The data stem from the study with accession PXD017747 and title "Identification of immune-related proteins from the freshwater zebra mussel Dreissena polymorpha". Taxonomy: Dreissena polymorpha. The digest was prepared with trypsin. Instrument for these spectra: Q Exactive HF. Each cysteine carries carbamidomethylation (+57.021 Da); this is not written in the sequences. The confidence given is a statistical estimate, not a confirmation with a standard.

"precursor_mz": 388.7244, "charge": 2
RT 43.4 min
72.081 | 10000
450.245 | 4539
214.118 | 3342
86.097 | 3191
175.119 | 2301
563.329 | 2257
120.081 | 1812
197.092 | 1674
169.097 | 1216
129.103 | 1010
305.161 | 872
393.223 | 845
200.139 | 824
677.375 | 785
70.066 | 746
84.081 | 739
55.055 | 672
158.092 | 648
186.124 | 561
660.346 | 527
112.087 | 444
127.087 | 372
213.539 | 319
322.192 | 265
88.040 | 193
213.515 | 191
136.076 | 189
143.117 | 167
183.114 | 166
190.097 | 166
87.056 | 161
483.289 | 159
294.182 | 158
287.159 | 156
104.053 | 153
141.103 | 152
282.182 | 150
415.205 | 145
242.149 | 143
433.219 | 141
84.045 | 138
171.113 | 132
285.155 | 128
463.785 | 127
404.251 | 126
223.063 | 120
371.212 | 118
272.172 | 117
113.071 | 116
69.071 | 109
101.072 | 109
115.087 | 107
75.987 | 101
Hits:
1. VNIGAFR (99%)
Molecular formula: C35H57N11O9
Calculated monoisotopic mass: 775.4341 Da
Precursor mass error: +0.2 ppm
Intensity explained: 79%
Cleavages seen: 5 of 6
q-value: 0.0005
Source protein: COP9 signalosome complex subunit 5 (DPMN_030525, A0A9D4M125)
Protein positions: 178-184
Taxon: Dreissena polymorpha
Neutral mass: 775.434 Da
Peak assignments:
72.081 | 10000 [imm V]
450.245 | 4539 [y4]
214.118 | 3342 [b2]
86.097 | 3191 [imm L/I]
175.119 | 2301 [y1]
563.329 | 2257 [y5]
120.081 | 1812 [imm F]
197.092 | 1674 [b2-NH3]
169.097 | 1216 [unknown]
129.103 | 1010 [unknown]
305.161 | 872 [y2-NH3]
393.223 | 845 [y3]
200.139 | 824 [unknown]
677.375 | 785 [y6]
70.066 | 746 [unknown]
84.081 | 739 [unknown]
55.055 | 672 [unknown]
158.092 | 648 [y1-NH3]
186.124 | 561 [a2]
660.346 | 527 [y6-NH3]
112.087 | 444 [imm R-NH3]
127.087 | 372 [unknown]
213.539 | 319 [unknown]
322.192 | 265 [unknown]
88.040 | 193 [unknown]
213.515 | 191 [unknown]
136.076 | 189 [unknown]
143.117 | 167 [int(IG-CO)]
183.114 | 166 [unknown]
190.097 | 166 [unknown]
87.056 | 161 [imm N]
483.289 | 159 [unknown]
294.182 | 158 [unknown]
287.159 | 156 [unknown]
104.053 | 153 [unknown]
141.103 | 152 [unknown]
282.182 | 150 [unknown]
415.205 | 145 [unknown]
242.149 | 143 [int(IGA)]
433.219 | 141 [y4-NH3]
84.045 | 138 [unknown]
171.113 | 132 [int(IG)]
285.155 | 128 [int(NIG)]
463.785 | 127 [unknown]
404.251 | 126 [unknown]
223.063 | 120 [unknown]
371.212 | 118 [unknown]
272.172 | 117 [unknown]
113.071 | 116 [unknown]
69.071 | 109 [unknown]
101.072 | 109 [unknown]
115.087 | 107 [unknown]
75.987 | 101 [unknown]